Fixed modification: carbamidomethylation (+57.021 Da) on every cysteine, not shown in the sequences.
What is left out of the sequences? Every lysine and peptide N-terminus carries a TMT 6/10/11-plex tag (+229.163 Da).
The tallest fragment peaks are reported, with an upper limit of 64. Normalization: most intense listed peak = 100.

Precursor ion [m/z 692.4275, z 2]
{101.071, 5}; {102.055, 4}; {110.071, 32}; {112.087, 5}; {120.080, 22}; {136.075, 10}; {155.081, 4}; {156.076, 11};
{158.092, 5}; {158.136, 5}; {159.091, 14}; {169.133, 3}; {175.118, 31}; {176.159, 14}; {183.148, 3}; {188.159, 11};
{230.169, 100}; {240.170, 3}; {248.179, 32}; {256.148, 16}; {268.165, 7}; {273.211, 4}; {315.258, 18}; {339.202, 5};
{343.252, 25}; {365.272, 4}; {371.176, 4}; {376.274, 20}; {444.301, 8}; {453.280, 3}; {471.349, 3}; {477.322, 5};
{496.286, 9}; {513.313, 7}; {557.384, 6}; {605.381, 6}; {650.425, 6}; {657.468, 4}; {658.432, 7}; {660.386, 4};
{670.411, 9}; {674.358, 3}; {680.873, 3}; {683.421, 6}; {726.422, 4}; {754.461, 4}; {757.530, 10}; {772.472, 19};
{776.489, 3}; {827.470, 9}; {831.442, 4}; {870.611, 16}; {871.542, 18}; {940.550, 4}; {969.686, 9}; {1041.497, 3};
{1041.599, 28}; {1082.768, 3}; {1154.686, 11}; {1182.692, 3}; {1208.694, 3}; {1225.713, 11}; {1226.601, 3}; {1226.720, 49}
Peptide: ITLTNVPGLAR (99%)
Modified residues: only the fixed ones
Chemical formula: C59[13C]4H111N16[15N]O17
Precursor error: -3.2 ppm
Explained intensity: 45%
Cleavages seen: 7 of 10
Precursor neutral mass: 1382.840 Da
Order taken from the database: P7-A10
Interpreted peaks: 112.087 [imm R-NH3], 158.092 [y(1)-NH3], 175.118 [y(1)], 230.169 [intact tag], 268.165 [PGL internal], 315.258 [a(1)], 339.202 [PGLA internal], 343.252 [b(1)], 444.301 [b(2)], 496.286 [y(5)-NH3], 513.313 [y(5)], 557.384 [b(3)], 658.432 [b(4)], 683.421 [prec-H2O++], 726.422 [y(7)], 754.461 [b(5)-H2O], 772.472 [b(5)], 827.470 [y(8)], 871.542 [b(6)], 940.550 [y(9)], 1041.599 [y(10)]

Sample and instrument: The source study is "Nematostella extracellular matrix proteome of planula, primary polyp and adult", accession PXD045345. The sample was obtained from Nematostella vectensis. Recorded for this sample: material: decellularized mesoglea (extracellular matrix). Proteins were cut into peptides with trypsin. The peptides were measured on Q Exactive.